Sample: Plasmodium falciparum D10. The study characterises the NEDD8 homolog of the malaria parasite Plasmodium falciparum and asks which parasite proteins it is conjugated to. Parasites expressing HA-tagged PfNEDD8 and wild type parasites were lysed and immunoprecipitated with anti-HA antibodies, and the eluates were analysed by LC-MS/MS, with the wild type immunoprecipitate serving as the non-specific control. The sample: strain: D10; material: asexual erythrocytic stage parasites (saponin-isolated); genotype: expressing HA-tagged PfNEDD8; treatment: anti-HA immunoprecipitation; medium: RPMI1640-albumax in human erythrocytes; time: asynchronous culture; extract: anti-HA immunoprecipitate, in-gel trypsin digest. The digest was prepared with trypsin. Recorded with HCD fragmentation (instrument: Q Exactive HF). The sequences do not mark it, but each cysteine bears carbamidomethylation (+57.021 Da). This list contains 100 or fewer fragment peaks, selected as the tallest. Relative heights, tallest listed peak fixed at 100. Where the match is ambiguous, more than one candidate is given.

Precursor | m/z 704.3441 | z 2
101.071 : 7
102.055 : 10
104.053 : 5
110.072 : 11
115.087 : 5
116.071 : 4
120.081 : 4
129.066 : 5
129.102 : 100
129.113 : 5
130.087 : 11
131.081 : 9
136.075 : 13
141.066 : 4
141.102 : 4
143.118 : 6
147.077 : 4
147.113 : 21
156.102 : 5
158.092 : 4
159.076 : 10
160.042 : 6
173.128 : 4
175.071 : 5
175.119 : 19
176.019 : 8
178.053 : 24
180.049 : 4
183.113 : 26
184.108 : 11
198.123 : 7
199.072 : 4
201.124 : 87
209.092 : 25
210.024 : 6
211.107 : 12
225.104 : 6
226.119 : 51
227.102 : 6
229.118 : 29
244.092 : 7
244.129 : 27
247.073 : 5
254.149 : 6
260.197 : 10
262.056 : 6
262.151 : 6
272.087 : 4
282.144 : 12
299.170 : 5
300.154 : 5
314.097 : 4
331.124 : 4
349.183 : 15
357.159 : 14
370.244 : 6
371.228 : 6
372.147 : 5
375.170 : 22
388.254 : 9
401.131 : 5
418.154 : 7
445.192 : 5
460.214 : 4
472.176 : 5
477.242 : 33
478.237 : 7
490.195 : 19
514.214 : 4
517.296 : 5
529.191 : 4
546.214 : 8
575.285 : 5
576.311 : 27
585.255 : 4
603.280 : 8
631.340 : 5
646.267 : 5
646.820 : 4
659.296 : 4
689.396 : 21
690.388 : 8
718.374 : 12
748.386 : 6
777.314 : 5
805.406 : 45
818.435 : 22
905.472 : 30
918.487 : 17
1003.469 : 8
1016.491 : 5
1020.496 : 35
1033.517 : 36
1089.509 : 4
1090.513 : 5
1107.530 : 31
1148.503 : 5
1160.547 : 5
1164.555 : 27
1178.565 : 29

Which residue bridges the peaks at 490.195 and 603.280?
Delta = 113.085; match: leucine or isoleucine (L/I) (residue mass 113.084).

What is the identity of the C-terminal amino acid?
Residue: lysine (K).

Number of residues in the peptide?
The peptide is 12 residues long.

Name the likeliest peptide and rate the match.
DKMDISSNEQIK
Probability correct: 99%

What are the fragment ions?
147.113 -> y(1), 260.197 -> y(2), 388.254 -> y(3), 517.296 -> y(4), 631.340 -> y(5), 718.374 -> y(6), 805.406 -> y(7), 918.487 -> y(8), 1033.517 -> y(9), 1164.555 -> y(10), 646.820 -> y(11)^2, 244.129 -> b(2), 375.170 -> b(3), 490.195 -> b(4), 603.280 -> b(5), 129.102 -> y(1)-18, 130.087 -> y(1)-17, 370.244 -> y(3)-18, 371.228 -> y(3)-17, 1016.491 -> y(9)-17, 226.119 -> b(2)-18, 227.102 -> b(2)-17, 357.159 -> b(3)-18, 575.285 -> a(5), 331.124 -> int SNE, 418.154 -> int SSNE, 101.071 -> immonium Q, 102.055 -> immonium E, 104.053 -> immonium M

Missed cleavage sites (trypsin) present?
1 missed: after K2.

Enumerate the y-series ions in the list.
y1, y2, y3, y4, y5, y6, y7, y8, y9, y10 and y11.

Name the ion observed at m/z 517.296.
m/z 517.296 is due to y(4), that is, the last 4 residues (EQIK), charge 1+.